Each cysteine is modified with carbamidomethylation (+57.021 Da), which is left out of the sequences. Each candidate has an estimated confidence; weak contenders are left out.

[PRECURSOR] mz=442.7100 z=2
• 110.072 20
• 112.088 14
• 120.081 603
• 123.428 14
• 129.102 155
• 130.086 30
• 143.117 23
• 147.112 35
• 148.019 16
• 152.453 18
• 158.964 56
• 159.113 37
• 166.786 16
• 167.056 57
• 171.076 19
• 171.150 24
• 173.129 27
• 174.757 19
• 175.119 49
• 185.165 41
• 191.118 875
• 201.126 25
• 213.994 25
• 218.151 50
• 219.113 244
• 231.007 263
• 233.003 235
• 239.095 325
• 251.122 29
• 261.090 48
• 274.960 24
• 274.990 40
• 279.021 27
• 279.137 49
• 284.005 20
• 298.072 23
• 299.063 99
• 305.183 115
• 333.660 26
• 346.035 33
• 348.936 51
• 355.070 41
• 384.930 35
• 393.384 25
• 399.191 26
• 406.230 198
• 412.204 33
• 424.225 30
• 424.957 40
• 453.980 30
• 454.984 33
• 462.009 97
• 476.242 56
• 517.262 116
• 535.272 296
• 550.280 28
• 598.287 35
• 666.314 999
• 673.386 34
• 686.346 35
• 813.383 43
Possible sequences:
#1 AFMETSAK (90%)
PTMs: none; Elemental formula: C38H61N9O13S; Theoretical neutral mass: 883.4110 Da; Precursor mass error: -6.2 ppm; Bond coverage: 7 of 7; Measured neutral mass: 883.405 Da; Residues whose order the peaks leave open: none
Fragment ions: 147.112 = y_1, 218.151 = y_2, 305.183 = y_3, 406.230 = y_4, 535.272 = y_5, 666.314 = y_6, 333.660 = y_6²⁺, 813.383 = y_7, 219.113 = b_2, 129.102 = y_1-H2O, 130.086 = y_1-NH3, 201.126 = y_2-NH3, 517.262 = y_5-H2O, 191.118 = a_2, 261.090 = int(ME), 120.081 = imm(F)

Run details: The biological source of the sample is Homo sapiens. Acquired with HCD fragmentation.